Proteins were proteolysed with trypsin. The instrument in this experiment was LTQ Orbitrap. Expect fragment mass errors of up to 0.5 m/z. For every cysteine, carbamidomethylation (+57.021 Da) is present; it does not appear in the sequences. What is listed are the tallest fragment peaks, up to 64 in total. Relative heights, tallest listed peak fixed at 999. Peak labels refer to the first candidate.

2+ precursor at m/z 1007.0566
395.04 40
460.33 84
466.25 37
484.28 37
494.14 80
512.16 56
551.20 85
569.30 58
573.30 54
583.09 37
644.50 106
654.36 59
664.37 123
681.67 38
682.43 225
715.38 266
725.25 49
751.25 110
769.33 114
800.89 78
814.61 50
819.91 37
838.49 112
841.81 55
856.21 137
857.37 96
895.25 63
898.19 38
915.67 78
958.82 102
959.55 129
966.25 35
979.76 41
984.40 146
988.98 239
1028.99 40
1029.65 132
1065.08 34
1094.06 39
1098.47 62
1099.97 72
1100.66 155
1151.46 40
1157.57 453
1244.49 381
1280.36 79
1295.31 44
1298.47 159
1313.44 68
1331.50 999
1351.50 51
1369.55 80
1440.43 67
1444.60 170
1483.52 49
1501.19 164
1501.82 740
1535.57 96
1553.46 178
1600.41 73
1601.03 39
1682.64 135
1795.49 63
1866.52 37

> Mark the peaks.
y4	460.33
y5 +L	573.30
y6 +A	644.50
y7 +A	715.38
y8 +V	814.61
y9 +T	915.67
y10 +N	1029.65
y11 +A	1100.66
y12 +G	1157.57
y13 +S	1244.49
y14 +S	1331.50
y15 +I	1444.60
y16 +G	1501.82
y17(2+) +V	800.89
b5	512.16
b6 +G	569.30
b7 +I	682.43
b8 +S	769.33
b9 +S	856.21
b11 +GA	984.40
b12 +N	1098.47
b14 +TV	1298.47
b15 +A	1369.55
b18 +ALE	1682.64
y14-H2O	1313.44
b4-H2O	395.04
b5-H2O	494.14
b6-H2O	551.20
b7-H2O	664.37
b9-H2O	838.49
b10-H2O	895.25
b11-H2O	966.25
b15-H2O	1351.50
b17-H2O	1535.57
a5	484.28
a7	654.36
b8-H2O or y16(2+)	751.25
b9 isotope	857.37

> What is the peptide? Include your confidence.
- EGLLVGISSGANTVAALELAK (99%)

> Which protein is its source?
Cysteine synthase (OsJ_13780, A3AQX8), residues 324 to 344 (not unique: other genes encoding it, 1).

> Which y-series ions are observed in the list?
y4, y5, y6, y7, y8, y9, y10, y11, y12, y13, y14, y15, y16 and y17.